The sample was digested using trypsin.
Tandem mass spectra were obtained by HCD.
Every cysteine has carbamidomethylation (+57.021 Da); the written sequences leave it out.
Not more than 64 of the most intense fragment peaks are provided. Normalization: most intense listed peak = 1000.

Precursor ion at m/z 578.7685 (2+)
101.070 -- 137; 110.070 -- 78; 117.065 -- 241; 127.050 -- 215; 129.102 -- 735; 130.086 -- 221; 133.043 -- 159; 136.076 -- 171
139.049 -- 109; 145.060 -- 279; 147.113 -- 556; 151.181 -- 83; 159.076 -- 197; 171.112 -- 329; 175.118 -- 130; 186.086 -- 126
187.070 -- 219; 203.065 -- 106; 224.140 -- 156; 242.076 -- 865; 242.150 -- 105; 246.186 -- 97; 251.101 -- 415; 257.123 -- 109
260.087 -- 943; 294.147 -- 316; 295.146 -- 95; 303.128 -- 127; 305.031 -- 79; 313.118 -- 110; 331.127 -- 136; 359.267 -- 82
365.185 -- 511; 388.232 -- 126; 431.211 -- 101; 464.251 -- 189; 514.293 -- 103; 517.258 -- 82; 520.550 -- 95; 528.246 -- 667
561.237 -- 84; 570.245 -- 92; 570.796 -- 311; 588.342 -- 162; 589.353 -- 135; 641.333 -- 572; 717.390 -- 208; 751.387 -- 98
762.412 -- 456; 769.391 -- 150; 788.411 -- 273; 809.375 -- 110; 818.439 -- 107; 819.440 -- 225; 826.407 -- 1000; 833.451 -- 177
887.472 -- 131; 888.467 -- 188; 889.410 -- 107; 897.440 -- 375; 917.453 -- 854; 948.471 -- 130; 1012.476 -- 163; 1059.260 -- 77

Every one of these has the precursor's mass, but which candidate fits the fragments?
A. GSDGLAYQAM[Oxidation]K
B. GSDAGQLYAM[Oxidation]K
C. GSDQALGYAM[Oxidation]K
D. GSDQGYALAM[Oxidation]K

Option B. For the b and y ions, the match counts are 7 for A, 12 for B, 9 for C and 8 for D.

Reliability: very strong
Assigned peaks: 101.070 [Imm-Q] | 117.065 [a_2] | 127.050 [b_2-H2O] | 129.102 [y_1-H2O] | 130.086 [y_1-NH3] | 136.076 [Imm-Y] | 145.060 [b_2] | 147.113 [y_1] | 159.076 [DA-CO internal] | 186.086 [GQ internal] | 187.070 [DA internal] | 203.065 [SD internal] | 242.076 [b_3-H2O] | 242.150 [QL internal] | 257.123 [AGQ internal] | 260.087 [b_3] | 294.147 [y_2] | 303.128 [a_4] | 313.118 [b_4-H2O] | 331.127 [b_4] | 365.185 [y_3] | 464.251 [y_4-CH4SO] | 528.246 [y_4] | 641.333 [y_5] | 762.412 [y_7-CH4SO] | 769.391 [y_6] | 809.375 [y_7-NH3] | 826.407 [y_7] | 833.451 [y_8-CH4SO] | 897.440 [y_8] | 948.471 [y_9-CH4SO] | 1012.476 [y_9]